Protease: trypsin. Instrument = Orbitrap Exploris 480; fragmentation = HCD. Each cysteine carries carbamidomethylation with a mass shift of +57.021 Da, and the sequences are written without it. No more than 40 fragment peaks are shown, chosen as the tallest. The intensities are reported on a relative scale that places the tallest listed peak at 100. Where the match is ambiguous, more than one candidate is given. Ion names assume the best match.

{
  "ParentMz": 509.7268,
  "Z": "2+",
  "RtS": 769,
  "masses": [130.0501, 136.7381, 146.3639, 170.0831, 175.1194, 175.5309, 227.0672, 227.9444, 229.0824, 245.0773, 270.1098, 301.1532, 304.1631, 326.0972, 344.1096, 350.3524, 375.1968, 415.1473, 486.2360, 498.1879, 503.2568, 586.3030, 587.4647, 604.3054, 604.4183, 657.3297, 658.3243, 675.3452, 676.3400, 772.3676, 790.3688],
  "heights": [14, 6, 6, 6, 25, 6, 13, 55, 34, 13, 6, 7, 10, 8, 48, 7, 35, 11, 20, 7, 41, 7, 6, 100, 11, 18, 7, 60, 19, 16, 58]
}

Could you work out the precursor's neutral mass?
Computed: 1017.439 Da. Method: (m/z − 1.00728) × 2.

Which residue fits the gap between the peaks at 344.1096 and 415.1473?
With a residue mass of 71.0371, alanine (A) matches the gap of 71.0377.

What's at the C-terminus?
R (arginine).

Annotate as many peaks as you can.
175.1194 (y1) | 304.1631 (y2) | 375.1968 (y3) | 503.2568 (y4) | 604.3054 (y5) | 675.3452 (y6) | 790.3688 (y7) | 229.0824 (b2) | 344.1096 (b3) | 415.1473 (b4) | 486.2360 (y4-NH3) | 586.3030 (y5-H2O) | 657.3297 (y6-H2O) | 658.3243 (y6-NH3) | 772.3676 (y7-H2O) | 326.0972 (b3-H2O) | 498.1879 (b5-H2O) | 227.0672 (int(ED-H2O)) | 245.0773 (int(ED)) | 301.1532 (int(ATQ))

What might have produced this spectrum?
(ac)-GEDATQAER (99%)

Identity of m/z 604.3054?
That's y5 at m/z 604.3054, in other words the last 5 residues (TQAER), charge 1+.

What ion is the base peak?
The annotation at m/z 604.3054 is y5, which stands for the last 5 residues (TQAER), charge 1+.

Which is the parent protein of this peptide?
Serum deprivation-response protein (Cavin2, A0AAX6Q894, Heterocephalus glaber), residues 2 to 10 (other genes whose proteins hold it: 1).

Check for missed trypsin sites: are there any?
No missed cleavages.